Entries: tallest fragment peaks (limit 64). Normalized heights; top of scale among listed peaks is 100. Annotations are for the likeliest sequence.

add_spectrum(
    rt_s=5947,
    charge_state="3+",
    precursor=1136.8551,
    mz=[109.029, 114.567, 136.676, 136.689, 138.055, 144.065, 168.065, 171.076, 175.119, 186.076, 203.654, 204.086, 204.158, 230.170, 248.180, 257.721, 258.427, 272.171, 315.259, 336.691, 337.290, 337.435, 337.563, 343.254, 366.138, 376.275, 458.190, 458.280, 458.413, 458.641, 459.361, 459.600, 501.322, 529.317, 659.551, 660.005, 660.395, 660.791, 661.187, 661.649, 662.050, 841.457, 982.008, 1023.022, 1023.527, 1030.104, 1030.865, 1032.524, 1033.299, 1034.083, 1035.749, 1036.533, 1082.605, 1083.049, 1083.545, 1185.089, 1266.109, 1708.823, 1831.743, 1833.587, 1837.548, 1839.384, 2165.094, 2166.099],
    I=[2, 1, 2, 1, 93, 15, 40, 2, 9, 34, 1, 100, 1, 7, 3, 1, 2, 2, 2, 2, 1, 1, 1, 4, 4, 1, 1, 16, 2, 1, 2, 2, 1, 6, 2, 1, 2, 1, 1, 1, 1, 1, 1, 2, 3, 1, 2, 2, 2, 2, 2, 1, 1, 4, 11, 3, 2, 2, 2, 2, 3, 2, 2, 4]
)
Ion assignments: no assignments
Assignment: no confident match
Measured neutral mass: 3407.543 Da

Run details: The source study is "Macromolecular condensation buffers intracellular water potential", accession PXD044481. Species: Mus musculus. The sample: material: primary lung fibroblasts; tmt channels: control, hypoosmotic, hyperosmotic, low temperature, high temperature (duplicates) mixed in one run. Proteins were digested with trypsin. The peptide ions were fragmented by HCD; the mass spectrometer was Q Exactive.